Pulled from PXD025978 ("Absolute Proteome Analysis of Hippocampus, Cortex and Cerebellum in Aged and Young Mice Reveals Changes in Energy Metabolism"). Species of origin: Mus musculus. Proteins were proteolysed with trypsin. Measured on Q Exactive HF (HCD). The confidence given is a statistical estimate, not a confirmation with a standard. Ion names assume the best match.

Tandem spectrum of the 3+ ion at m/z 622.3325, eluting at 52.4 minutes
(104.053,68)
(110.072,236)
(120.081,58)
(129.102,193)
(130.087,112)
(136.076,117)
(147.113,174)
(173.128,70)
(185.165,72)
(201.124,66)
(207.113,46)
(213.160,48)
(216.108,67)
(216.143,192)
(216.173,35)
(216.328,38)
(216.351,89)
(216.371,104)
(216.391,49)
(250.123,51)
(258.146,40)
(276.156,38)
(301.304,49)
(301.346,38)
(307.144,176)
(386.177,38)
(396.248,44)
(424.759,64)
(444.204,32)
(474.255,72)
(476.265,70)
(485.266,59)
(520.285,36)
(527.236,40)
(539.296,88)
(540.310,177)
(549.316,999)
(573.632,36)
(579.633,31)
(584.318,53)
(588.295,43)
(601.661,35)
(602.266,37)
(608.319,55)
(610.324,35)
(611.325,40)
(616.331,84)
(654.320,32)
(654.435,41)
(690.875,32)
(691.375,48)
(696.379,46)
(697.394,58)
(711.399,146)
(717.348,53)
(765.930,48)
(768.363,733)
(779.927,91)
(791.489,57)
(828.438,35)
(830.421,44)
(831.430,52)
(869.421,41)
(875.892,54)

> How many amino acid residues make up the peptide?
18 residues long.

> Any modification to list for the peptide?
Negative.

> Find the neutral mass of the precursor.
The neutral mass is 1863.976 Da, from (m/z − 1.00728) × 3.

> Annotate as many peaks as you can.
{"y1": 147.11, "y2": 250.12, "y3": 307.14, "y4": 444.20, "y6": 602.27, "y8": 828.44, "y10^2": 549.32, "y13^2": 690.88, "y16^3": 584.32, "b4": 386.18, "b8": 768.36, "b14^2": 711.40, "b15^2": 779.93, "y1-18": 129.10, "y1-17": 130.09, "y10-18^2": 540.31, "parent-18^3": 616.33, "IS-28 internal": 173.13, "IS internal": 201.12, "imm(H)": 110.07, "y13^2 13C": 691.38}

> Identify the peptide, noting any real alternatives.
GGDRVPADLRIISAHGCK
Estimated probability: 0.99
Other candidates: nothing close